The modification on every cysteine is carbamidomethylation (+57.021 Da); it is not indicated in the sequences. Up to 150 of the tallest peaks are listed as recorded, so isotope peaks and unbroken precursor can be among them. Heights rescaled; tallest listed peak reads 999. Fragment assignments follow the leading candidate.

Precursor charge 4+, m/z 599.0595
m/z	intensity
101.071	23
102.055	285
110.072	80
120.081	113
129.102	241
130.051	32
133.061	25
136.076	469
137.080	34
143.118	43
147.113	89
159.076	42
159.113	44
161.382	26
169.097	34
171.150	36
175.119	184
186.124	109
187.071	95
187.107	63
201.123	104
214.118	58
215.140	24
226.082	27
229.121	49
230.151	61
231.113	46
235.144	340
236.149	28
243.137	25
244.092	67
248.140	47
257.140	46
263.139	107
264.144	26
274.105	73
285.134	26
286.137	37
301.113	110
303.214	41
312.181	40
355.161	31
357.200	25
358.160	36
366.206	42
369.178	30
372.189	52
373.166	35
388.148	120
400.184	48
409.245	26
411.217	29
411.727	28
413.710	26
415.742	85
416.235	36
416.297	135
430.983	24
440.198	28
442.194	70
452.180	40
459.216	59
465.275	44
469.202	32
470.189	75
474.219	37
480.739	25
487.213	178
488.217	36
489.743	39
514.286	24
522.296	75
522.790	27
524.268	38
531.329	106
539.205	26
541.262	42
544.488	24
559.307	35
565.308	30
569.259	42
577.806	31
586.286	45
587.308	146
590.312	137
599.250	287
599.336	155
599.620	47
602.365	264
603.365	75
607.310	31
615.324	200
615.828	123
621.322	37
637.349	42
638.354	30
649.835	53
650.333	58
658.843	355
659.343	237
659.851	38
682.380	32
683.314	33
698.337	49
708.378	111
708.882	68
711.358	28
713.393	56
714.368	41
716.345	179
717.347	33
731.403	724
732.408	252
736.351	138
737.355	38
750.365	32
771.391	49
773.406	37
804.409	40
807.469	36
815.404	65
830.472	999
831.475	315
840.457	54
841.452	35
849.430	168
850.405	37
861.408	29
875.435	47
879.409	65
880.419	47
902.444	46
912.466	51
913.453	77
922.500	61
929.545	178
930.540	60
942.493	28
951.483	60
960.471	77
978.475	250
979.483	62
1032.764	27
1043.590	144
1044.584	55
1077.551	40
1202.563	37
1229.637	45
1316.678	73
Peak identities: 102.06 -> imm E, 136.08 -> imm Y, 137.08 -> imm Y+i, 159.08 -> int(GE-CO), 159.11 -> int(VS-CO), 169.10 -> int(VS-H2O), 175.12 -> y1, 186.12 -> int(NV-CO), 187.07 -> int(GE), 187.11 -> int(VS), 201.12 -> int(N[+0.9840]L-CO), 214.12 -> int(NV), 226.08 -> int(EN-H2O), 229.12 -> int(N[+0.9840]L), 230.15 -> int(TK), 235.14 -> a2, 236.15 -> a2+i, 244.09 -> int(EN), 263.14 -> b2, 264.14 -> b2+i, 274.11 -> int(SGE), 301.11 -> int(GEN), 303.21 -> y2, 357.20 -> y6-H2O^2, 358.16 -> int(EN[+0.9840]L), 366.21 -> y6^2, 388.15 -> int(SGEN), 400.18 -> int(GENV), 415.74 -> y7^2, 416.30 -> y3, 465.28 -> y8^2, 474.22 -> int(TKEN[+0.9840]), 480.74 -> b8-H2O^2, 489.74 -> b8^2, 522.30 -> y9^2, 531.33 -> y4, 577.81 -> y10-H2O^2, 602.37 -> y5, 603.37 -> y5+i, 615.32 -> y11^2, 615.83 -> y11^2+i, 621.32 -> b5, 649.84 -> y12-H2O^2, 650.33 -> y12-NH3^2, 658.84 -> y12^2, 659.34 -> y12^2+i, 708.38 -> y13^2, 708.88 -> y13^2+i, 713.39 -> y6-H2O, 714.37 -> y6-NH3, 731.40 -> y6, 732.41 -> y6+i, 736.35 -> b6, 737.36 -> b6+i, 830.47 -> y7, 831.48 -> y7+i, 849.43 -> b7, 929.55 -> y8, 951.48 -> y17^2, 960.47 -> b8-H2O, 978.48 -> b8, 979.48 -> b8+i, 1043.59 -> y9, 1077.55 -> b9, 1229.64 -> y11, 1316.68 -> y12
Call: VYTKEN[+0.9840]LEVSGENVVEADLKR
Est. probability: 0.99
Modifications: deamidation on N6
Theoretical neutral mass: 2392.2122 Da
Intensity explained: 66%
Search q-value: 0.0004
Protein: Cytochrome b-c1 complex subunit 2, mitochondrial (QCR2, P07257)
Position in protein: 179-199
Protein's organism: Saccharomyces cerevisiae

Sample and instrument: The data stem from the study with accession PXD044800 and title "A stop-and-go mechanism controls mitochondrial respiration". Species sampled: Saccharomyces cerevisiae. Conditions of this sample: material: mitochondria. Proteins were proteolysed with trypsin. MS instrument: Orbitrap Exploris 480.